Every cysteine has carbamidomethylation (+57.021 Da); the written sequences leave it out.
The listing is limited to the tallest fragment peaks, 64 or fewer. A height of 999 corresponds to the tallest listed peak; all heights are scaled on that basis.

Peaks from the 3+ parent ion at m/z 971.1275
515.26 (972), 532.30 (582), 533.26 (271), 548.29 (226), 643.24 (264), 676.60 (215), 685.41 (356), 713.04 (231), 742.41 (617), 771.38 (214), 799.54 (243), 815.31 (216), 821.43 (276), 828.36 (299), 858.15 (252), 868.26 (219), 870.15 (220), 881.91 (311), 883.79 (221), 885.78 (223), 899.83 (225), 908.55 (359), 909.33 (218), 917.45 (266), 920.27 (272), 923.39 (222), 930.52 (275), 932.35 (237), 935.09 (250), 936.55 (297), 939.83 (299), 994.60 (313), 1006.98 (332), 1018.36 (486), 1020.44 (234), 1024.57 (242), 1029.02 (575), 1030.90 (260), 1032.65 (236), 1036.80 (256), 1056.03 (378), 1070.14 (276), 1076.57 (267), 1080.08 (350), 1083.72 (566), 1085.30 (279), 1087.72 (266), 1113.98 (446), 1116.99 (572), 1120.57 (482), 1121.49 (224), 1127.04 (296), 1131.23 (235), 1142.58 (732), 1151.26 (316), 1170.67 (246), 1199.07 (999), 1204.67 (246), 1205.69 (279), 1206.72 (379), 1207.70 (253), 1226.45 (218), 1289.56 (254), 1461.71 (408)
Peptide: TPFTASGESEILDLEGDMYLGGLPENR
Confidence: probable, 85%
Close rivals: other, outside chance, 15%
Modifications: none
Molecular formula: C126H195N31O46S
Calculated monoisotopic mass: 2910.3593 Da
Precursor mass error: +0.5 ppm
Intensity explained: 32%
Backbone bonds with an ion: 9 of 26
Measured neutral mass: 2910.361 Da
Stretches of unproven order: T1-I11, L12-L14, E15-D17, P24-R27
Marked peaks: 515.26 -> y4 | 685.41 -> y6 | 742.41 -> y7 | 881.91 -> b17^2+ | 1018.36 -> y9 | 1029.02 -> b19^2+ | 1076.57 -> b20-H2O^2+ | 1113.98 -> b21^2+ | 1120.57 -> b11 | 1121.49 -> b11 isotope | 1142.58 -> b22^2+ | 1199.07 -> b23^2+ | 1461.71 -> b14

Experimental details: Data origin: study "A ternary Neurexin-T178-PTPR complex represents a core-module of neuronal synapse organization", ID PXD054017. Species listed for the study: Mus musculus and Rattus norvegicus. Multi-epitope affinity purifications with many antibodies against synaptic proteins, using solubilized mouse brain membranes, were analysed by label-free MS to map trans-synaptic protein networks; IgG and target-knockout APs serve as negative controls. Knockdown of the tetraspanin T178B in cultured neurons tested its role in the Neurexin-T178-PTPR core module. Sample conditions: material: brain membrane fraction; treatment: affinity purification with anti-NRX1-3; method: Orbitrap Elite, CID top10. Peptides were produced with trypsin as the protease. Fragment ions were generated by CID. Fragment masses are of low resolution, good to about 0.5 m/z.